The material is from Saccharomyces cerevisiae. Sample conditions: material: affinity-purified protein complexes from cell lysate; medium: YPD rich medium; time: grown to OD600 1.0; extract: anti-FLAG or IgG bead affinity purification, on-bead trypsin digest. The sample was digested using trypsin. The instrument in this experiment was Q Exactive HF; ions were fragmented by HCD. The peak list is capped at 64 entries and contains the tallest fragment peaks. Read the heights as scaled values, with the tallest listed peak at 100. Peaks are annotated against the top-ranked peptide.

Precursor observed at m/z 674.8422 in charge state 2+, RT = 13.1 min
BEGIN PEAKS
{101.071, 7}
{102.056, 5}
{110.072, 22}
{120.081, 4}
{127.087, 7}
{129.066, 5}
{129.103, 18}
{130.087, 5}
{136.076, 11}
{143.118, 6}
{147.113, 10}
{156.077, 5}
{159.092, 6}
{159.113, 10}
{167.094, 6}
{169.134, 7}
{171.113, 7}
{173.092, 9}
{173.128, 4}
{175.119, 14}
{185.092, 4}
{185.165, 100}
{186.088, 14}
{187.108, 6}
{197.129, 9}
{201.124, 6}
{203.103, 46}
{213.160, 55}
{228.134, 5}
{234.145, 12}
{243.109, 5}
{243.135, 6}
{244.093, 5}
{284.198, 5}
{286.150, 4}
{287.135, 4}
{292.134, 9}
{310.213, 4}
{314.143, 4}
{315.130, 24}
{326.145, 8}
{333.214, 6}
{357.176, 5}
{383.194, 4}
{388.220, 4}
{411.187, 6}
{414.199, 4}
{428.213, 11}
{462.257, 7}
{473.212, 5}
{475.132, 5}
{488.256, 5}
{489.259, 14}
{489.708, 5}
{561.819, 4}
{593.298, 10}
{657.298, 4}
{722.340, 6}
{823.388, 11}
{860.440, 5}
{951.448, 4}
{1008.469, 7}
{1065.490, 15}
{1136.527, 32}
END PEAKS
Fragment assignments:
- 147.113: y1
- 234.145: y2
- 333.214: y3
- 462.257: y4
- 593.298: y5
- 722.340: y6
- 823.388: y7
- 951.448: y9
- 1008.469: y10
- 1065.490: y11
- 1136.527: y12
- 213.160: b2
- 284.198: b3
- 129.103: y1-H2O
- 130.087: y1-NH3
- 185.165: a2
- 101.071: int. AG-CO
- 129.066: int. AG
- 143.118: int. VA-CO
- 159.113: int. VS-CO
- 171.113: int. VA
- 173.092: int. AT
- 186.088: int. AGG
- 187.108: int. VS
- 228.134: int. VAG
- 243.109: int. AGGG
- 287.135: int. GGAT
- 102.056: imm E
Potential peptides:
  IVAGGGATEMEVSK (near certain)
Calculated monoisotopic mass: 1347.6704 Da | Precursor mass error: -0.4 ppm | Share of listed intensity explained: 57% | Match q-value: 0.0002 | Organism: Saccharomyces cerevisiae | Observed mass: 1347.670 Da | Stretches of unproven order: I1-V2, G6-A7